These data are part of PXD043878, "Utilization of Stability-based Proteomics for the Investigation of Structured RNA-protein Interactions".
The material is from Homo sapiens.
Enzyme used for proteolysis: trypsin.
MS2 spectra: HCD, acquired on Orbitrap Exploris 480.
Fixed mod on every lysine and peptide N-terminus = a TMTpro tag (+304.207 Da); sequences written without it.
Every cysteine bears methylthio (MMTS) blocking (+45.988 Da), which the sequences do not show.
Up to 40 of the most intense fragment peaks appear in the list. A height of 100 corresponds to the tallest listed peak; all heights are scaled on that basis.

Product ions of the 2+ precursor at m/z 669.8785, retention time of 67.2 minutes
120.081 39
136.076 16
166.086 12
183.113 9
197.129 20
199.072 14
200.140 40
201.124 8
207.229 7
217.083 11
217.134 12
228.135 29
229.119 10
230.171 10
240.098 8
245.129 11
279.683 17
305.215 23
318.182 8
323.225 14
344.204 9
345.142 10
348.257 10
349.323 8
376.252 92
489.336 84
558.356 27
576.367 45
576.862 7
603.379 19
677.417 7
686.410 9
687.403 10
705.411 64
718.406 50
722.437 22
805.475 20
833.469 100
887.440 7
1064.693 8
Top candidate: ALSEQINIF
Probability: 0.99
Chemical formula: C55[13C]7H100N12[15N]2O18 | Mass error: -6.8 ppm | Protein: Cytoplasmic dynein 1 intermediate chain 2 (DYNC1I2, Q13409) | Protein positions: 236-244 | Cleavage: one end was not made by the enzyme | Residues the ladder does not order: I6-I8
Marked peaks: {"b5": 833.469, "b1": 376.252, "b2": 489.336, "b4": 705.411, "b3": 576.367, "int(IN-CO)": 200.140, "imm F": 120.081, "int(IN)": 228.135, "b3-H2O": 558.356, "tag ion": 305.215, "a5": 805.475, "int(SE-H2O)": 199.072, "y1": 166.086, "int(SE)": 217.083, "int(SEQ)": 345.142, "b4-H2O": 687.403, "a1": 348.257, "int(LS-H2O)": 183.113, "int(LS)": 201.124, "a4": 677.417}